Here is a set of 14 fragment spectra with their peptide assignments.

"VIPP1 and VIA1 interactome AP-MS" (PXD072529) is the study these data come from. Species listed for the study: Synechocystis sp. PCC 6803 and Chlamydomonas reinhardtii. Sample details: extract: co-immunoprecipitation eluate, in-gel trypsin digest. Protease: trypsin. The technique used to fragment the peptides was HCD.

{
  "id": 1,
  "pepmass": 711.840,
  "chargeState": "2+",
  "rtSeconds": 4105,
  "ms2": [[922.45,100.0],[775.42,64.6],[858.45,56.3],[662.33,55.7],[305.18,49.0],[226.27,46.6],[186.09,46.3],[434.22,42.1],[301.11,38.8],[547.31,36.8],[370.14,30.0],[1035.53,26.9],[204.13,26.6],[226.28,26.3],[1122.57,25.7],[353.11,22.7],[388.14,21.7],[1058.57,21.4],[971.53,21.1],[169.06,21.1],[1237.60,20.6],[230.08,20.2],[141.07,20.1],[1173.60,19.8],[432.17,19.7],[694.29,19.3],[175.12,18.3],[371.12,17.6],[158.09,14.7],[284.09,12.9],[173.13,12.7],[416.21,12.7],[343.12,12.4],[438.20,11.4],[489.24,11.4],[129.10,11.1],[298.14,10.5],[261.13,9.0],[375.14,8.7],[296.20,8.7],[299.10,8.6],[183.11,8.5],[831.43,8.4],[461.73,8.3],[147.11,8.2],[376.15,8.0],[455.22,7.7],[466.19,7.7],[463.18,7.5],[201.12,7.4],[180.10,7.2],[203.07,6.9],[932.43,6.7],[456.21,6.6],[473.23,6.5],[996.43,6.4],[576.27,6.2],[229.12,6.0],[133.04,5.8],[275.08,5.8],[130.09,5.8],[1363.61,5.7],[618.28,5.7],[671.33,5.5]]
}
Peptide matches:
1) ANDSIM[+15.9949]LDIETGK [firm, 99%]
Molecular formula: C58H99N15O24S | Explained intensity: 72% | Protein: 40S ribosomal protein S4 (CHLRE_06g308250v5, A8IMP6) | Neutral mass: 1421.665 Da
Interpreted peaks:
147.11 y1+
204.13 y2+
305.18 y3+
434.22 y4+
547.31 y5+
662.33 y6+
775.42 y7+
922.45 y8+
461.73 y8++
1035.53 y9+
1122.57 y10+
1237.60 y11+
186.09 b2+
301.11 b3+
388.14 b4+
129.10 y1-H2O+
130.09 y1-NH3+
416.21 y4-H2O+
858.45 y8-CH4SO+
1058.57 y10-CH4SO+
1173.60 y11-CH4SO+
169.06 b2-NH3+
284.09 b3-NH3+
370.14 b4-H2O+
371.12 b4-NH3+
158.09 a2+
173.13 internal SI-CO
183.11 internal SI-H2O
201.12 internal SI
203.07 internal DS
229.12 internal LD
230.08 internal ND
261.13 internal IM[+15.9949]
376.15 internal M[+15.9949]LD
463.18 internal DSIM[+15.9949]
489.24 internal IM[+15.9949]LD

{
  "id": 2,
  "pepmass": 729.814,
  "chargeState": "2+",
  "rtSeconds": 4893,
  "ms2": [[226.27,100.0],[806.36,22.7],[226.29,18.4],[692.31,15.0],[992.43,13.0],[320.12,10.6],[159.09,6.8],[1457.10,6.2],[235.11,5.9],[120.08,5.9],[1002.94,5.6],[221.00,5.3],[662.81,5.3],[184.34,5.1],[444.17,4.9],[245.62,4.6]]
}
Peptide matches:
1) FGDFWNAANTC[+57.0215]R [good, 90%]
Molecular formula: C64H87N19O19S | Explained intensity: 31% | Protein: Eukaryotic translation initiation factor 3 subunit K (CHLRE_12g515650v5, A8JHW7) | Neutral mass: 1457.613 Da
Interpreted peaks:
692.31 y6+
806.36 y7+
992.43 y8+
320.12 b3+
120.08 immonium F
159.09 immonium W

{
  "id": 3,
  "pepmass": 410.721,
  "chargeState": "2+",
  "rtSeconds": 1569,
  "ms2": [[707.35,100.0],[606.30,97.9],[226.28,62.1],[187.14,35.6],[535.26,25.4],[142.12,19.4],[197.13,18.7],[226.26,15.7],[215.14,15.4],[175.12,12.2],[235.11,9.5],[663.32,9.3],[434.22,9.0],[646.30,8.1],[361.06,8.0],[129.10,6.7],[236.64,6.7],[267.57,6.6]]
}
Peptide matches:
1) ITATC[+57.0215]VR [firm, 99%]
Molecular formula: C33H61N11O11S | Explained intensity: 67% | Neutral mass: 819.427 Da
Interpreted peaks:
175.12 y1+
434.22 y3+
535.26 y4+
606.30 y5+
707.35 y6+
215.14 b2+
197.13 b2-H2O+
187.14 a2+

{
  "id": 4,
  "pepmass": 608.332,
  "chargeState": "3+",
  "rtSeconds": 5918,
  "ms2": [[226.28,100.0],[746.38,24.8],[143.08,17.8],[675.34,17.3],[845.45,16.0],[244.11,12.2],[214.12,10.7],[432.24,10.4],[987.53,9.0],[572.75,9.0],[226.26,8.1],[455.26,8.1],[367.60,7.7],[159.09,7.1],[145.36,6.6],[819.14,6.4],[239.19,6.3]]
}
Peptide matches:
1) AAAAGLLNGPAAVAGWVADK [good, 90%]
Molecular formula: C82H131N23O24 | Explained intensity: 48% | Protein: Iron-sulfur cluster biosynthesis family (CHLRE_07g338350v5, A0A2K3DKE5) | Neutral mass: 1821.974 Da
Interpreted peaks:
432.24 y4+
675.34 y6+
746.38 y7+
845.45 y8+
987.53 y10+
143.08 b2+
214.12 b3+
455.26 b6+
244.11 internal GW
159.09 immonium W

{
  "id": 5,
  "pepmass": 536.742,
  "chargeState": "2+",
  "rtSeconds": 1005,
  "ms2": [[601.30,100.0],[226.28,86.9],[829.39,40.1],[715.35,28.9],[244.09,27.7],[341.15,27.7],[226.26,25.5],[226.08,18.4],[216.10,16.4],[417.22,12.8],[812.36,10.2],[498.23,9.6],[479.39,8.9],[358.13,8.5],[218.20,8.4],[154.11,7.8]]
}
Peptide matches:
1) NENNPSGQGR [good, 90%]
Molecular formula: C40H65N17O18 | Explained intensity: 60% | Protein: Uncharacterized protein (CHLRE_13g568900v5, A8HS59) | Neutral mass: 1071.469 Da
Interpreted peaks:
417.22 y4+
601.30 y6+
715.35 y7+
829.39 y8+
244.09 b2+
358.13 b3+
812.36 y8-NH3+
226.08 b2-H2O+
216.10 a2+

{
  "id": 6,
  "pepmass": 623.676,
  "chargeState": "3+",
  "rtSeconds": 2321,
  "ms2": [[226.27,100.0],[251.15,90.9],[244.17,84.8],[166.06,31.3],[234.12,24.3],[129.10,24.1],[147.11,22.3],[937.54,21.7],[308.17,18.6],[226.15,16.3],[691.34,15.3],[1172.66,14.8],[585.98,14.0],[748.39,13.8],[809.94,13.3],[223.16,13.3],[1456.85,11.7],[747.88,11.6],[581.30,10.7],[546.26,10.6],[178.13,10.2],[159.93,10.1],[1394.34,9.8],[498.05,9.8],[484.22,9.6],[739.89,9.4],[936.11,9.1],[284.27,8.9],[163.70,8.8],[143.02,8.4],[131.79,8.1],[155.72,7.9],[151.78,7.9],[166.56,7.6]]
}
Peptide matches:
1) LHGFAATPHTQLHTLPK [good, 90%]
Molecular formula: C86H133N25O22 | Explained intensity: 52% | Protein: Uncharacterized protein (CHLRE_16g661050v5, A8J8P4) | Neutral mass: 1868.006 Da
Interpreted peaks:
147.11 y1+
244.17 y2+
937.54 y8+
809.94 y15++
585.98 y16+++
251.15 b2+
308.17 b3+
581.30 b11++
129.10 y1-H2O+
226.15 y2-H2O+
747.88 b14-H2O++
223.16 a2+
748.39 b14-H2O++ M+1

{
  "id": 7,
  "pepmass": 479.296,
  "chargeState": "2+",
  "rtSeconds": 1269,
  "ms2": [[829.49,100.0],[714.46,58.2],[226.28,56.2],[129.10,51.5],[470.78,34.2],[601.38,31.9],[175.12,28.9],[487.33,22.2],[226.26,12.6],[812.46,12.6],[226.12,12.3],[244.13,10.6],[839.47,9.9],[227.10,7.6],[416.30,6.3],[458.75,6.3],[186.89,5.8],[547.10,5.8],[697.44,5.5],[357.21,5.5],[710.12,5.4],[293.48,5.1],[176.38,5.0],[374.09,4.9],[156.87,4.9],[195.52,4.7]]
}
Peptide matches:
1) KDLNALKR [firm, 99%]
Molecular formula: C41H76N14O12 | Explained intensity: 65% | Protein: Small ribosomal subunit protein uS3c (rps3, Q08365) | Neutral mass: 956.577 Da
Interpreted peaks:
175.12 y1+
416.30 y3+
487.33 y4+
601.38 y5+
714.46 y6+
829.49 y7+
244.13 b2+
357.21 b3+
697.44 y6-NH3+
812.46 y7-NH3+
226.12 b2-H2O+
227.10 b2-NH3+
470.78 p-NH3++

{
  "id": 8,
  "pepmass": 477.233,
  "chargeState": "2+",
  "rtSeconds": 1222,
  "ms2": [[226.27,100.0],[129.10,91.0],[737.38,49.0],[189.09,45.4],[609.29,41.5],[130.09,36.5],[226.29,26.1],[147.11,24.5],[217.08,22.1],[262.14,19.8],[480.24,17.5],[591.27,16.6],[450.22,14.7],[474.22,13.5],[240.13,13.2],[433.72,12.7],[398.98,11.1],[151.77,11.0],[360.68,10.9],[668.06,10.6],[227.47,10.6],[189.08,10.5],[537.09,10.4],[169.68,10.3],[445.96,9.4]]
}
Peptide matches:
1) SEKEAFDK [firm, 99%]
Molecular formula: C41H64N10O16 | Explained intensity: 63% | Protein: Carbamoyl phosphate synthase arginine-specific large chain, chloroplastic (CHLRE_08g358580v5, A0A2K3DGA4) | Neutral mass: 952.451 Da
Interpreted peaks:
147.11 y1+
262.14 y2+
480.24 y4+
609.29 y5+
737.38 y6+
433.72 y7++
217.08 b2+
474.22 b4+
129.10 y1-H2O+
130.09 y1-NH3+
591.27 y5-H2O+
360.68 y6-NH3++
189.09 a2+

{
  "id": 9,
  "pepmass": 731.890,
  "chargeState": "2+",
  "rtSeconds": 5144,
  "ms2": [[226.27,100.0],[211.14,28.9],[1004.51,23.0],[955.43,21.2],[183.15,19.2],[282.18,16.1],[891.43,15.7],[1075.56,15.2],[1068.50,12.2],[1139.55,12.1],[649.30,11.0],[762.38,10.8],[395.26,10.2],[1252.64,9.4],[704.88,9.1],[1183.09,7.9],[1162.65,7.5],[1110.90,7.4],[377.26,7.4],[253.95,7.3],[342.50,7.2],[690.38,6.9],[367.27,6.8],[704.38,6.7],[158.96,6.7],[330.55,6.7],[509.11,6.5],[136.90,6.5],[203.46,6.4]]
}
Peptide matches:
1) LPLALEIYNNM[+15.9949]R [good, 90%]
Molecular formula: C65H107N17O19S | Explained intensity: 45% | Protein: Uncharacterized protein (CHLRE_12g511400v5, A0A2K3D2J1) | Neutral mass: 1461.765 Da
Interpreted peaks:
955.43 y7+
1068.50 y8+
1139.55 y9+
1252.64 y10+
211.14 b2+
395.26 b4+
649.30 y5-CH4SO+
891.43 y7-CH4SO+
1004.51 y8-CH4SO+
183.15 a2+
367.27 a4+
282.18 internal PLA

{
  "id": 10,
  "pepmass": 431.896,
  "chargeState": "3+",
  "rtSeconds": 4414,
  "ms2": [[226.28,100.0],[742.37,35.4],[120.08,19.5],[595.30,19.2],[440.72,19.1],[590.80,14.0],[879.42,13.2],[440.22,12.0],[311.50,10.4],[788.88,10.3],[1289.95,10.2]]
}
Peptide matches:
1) LTSLHFYAWR [good, 90%]
Molecular formula: C63H88N16O14 | Explained intensity: 43% | Neutral mass: 1292.666 Da
Interpreted peaks:
595.30 y4+
742.37 y5+
879.42 y6+
440.22 y6++
590.80 y9++
120.08 immonium F

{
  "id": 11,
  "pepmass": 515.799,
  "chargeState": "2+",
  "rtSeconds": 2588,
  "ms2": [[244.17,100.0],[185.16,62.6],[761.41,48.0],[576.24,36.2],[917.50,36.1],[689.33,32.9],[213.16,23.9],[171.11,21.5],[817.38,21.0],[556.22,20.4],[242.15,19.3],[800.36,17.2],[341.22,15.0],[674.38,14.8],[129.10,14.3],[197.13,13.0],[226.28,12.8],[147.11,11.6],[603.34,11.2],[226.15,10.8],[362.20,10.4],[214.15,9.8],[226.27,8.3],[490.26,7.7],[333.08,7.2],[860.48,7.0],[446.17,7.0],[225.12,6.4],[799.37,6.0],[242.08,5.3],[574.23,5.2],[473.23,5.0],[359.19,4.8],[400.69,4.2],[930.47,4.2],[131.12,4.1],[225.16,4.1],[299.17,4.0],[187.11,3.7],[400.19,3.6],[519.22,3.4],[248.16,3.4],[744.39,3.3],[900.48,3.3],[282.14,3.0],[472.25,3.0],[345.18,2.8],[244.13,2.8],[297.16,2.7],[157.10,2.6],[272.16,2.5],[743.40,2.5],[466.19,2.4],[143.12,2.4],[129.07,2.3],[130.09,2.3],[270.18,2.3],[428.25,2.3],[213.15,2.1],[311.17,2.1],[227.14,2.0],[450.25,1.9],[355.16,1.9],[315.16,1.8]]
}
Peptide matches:
1) IGVSALQNTK [firm, 99%]
Molecular formula: C44H79N13O15 | Explained intensity: 31% | Protein: Ribosomal protein (CHLRE_02g088900v5, A8I8Z4) | Neutral mass: 1029.583 Da
Interpreted peaks:
147.11 y1+
248.16 y2+
362.20 y3+
490.26 y4+
603.34 y5+
674.38 y6+
761.41 y7+
860.48 y8+
917.50 y9+
171.11 b2+
270.18 b3+
428.25 b5+
129.10 y1-H2O+
130.09 y1-NH3+
345.18 y3-NH3+
472.25 y4-H2O+
473.23 y4-NH3+
743.40 y7-H2O+
744.39 y7-NH3+
900.48 y9-NH3+
450.25 y9-H2O++
143.12 a2+
272.16 internal SAL
315.16 internal GVSA

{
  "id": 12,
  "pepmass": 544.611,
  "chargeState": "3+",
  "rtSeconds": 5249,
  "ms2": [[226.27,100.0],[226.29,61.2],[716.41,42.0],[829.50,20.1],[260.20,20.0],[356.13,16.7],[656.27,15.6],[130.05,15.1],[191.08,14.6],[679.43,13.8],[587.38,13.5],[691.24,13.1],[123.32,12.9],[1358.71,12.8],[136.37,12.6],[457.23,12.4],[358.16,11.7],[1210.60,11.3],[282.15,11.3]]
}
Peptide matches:
1) EPM[+15.9949]TQAEIEDLVLK [good, 90%]
Molecular formula: C70H118N16O26S | Explained intensity: 35% | Protein: Uridine 5'-monophosphate synthase (CHLRE_01g048950v5, A0A2K3E7W9) | Neutral mass: 1630.811 Da
Interpreted peaks:
260.20 y2+
587.38 y5+
716.41 y6+
829.50 y7+
356.13 b3-H2O+
656.27 b6-H2O+
358.16 internal IED
457.23 internal EDLV

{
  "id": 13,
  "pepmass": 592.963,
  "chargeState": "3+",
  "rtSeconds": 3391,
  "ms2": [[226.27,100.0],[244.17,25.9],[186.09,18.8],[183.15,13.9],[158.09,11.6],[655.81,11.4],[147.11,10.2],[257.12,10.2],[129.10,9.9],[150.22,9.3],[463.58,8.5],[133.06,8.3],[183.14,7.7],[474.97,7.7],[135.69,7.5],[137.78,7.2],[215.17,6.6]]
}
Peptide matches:
1) NAAPIAGM[+15.9949]HFYGSSLPK [good, 90%]
Molecular formula: C80H121N21O23S | Explained intensity: 36% | Protein: HTH La-type RNA-binding domain-containing protein (CHLRE_10g441200v5, A0A2K3DAI3) | Neutral mass: 1775.867 Da
Interpreted peaks:
147.11 y1+
244.17 y2+
655.81 y12++
186.09 b2+
257.12 b3+
129.10 y1-H2O+
158.09 a2+

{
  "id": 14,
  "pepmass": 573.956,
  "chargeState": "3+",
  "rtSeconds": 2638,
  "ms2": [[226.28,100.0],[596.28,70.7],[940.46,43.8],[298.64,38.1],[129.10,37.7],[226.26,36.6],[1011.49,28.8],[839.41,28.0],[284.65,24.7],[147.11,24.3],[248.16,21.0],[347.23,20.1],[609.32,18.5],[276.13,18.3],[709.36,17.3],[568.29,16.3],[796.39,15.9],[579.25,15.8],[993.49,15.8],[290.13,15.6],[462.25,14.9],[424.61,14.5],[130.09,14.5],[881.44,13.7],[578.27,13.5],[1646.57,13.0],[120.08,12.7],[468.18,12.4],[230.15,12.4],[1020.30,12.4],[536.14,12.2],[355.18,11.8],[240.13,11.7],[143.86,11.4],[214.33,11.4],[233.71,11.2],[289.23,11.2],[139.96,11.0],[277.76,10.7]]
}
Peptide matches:
1) KGDASHLATTEFDVTK [firm, 99%]
Molecular formula: C74H118N20O27 | Explained intensity: 62% | Neutral mass: 1718.846 Da
Interpreted peaks:
147.11 y1+
248.16 y2+
347.23 y3+
462.25 y4+
609.32 y5+
839.41 y7+
940.46 y8+
1011.49 y9+
796.39 y15++
596.28 b6+
298.64 b6++
709.36 b7+
355.18 b7++
881.44 b9+
129.10 y1-H2O+
130.09 y1-NH3+
230.15 y2-H2O+
993.49 y9-H2O+
578.27 b6-H2O+
579.25 b6-NH3+
290.13 b6-NH3++
568.29 p-NH3+++
120.08 immonium F